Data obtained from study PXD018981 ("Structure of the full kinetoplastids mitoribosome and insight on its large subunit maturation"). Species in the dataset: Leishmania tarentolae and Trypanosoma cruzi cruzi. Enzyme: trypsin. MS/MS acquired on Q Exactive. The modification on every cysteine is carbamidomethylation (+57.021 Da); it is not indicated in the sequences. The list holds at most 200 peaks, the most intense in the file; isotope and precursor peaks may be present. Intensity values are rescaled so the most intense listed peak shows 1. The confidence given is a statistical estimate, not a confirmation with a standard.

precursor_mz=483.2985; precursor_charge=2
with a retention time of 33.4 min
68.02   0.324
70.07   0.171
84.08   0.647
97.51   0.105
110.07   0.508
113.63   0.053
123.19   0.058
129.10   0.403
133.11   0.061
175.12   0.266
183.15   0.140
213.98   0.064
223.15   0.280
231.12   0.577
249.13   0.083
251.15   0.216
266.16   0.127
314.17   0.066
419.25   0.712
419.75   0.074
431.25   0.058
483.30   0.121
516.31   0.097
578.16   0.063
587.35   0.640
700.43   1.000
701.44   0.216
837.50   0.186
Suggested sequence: KHLAEIVR
Posterior probability: 0.99
Other possibilities: none
Mods: none
Monoisotopic mass: 964.5818 Da
Precursor error: +0.7 ppm
Bond coverage: 5 of 7
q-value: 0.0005
Observed mass: 964.582 Da
Fragment matches: y1 (175.12); y4 (516.31); y5 (587.35); y6 (700.43); y7 (837.50); y7^2+ (419.25); b2 (266.16); b2-NH3 (249.13); precursor^2+ (483.30); internal HL-CO (223.15); internal HL (251.15); internal LAE (314.17); immonium K-NH3 (84.08); immonium H (110.07); y7^2+ iso1 (419.75); y6 iso1 (701.44)